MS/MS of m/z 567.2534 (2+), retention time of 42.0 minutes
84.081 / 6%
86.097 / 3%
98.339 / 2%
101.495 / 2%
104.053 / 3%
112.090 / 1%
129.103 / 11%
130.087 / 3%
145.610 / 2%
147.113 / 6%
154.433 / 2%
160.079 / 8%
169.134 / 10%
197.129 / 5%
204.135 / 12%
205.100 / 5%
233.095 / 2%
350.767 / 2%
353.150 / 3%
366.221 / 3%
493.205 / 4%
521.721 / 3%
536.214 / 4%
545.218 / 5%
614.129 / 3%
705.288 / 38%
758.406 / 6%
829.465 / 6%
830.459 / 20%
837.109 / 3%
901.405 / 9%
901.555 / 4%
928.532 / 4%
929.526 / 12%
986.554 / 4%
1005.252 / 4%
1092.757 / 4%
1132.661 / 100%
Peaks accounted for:
- 147.113: y1 +K
- 493.205: y4 +C(+57.02)GE
- 705.288: y6 +PD
- 353.150: y6++
- 901.405: y8 +PV
- 233.095: b2 +MT
- 129.103: y1-H2O
- 130.087: y1-NH3
- 205.100: a2
- 84.081: immonium K-NH3
- 104.053: immonium M
Plausible peptides:
* MTPVPDC(+57.02)GEK (strong)
Modifications: carbamidomethylation on C7 | Molecular formula: C46H76N12O17S2 | Mass error: +2.6 ppm | Share of listed intensity explained: 28% | Backbone bonds with an ion: 4 of 9 | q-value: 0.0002 | Observed mass: 1132.492 Da

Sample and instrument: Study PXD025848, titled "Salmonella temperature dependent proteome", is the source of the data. Species of origin: Salmonella enterica subsp. enterica serovar Typhimurium str. 14028S. Late-log cells lysed in 9.3 M urea; DTT reduction, iodoacetamide alkylation, LysC/trypsin digestion; nano-LC on PepMap C18 (50 cm, 180 min gradient) with Q Exactive Plus, data-dependent MS/MS, label-free quantification. The sample: strain: 14028s (NCTC 12023); genotype: wild type; material: whole cell lysate; treatment: growth temperature 20 °C; medium: LB medium. Protein digestion was performed with trypsin.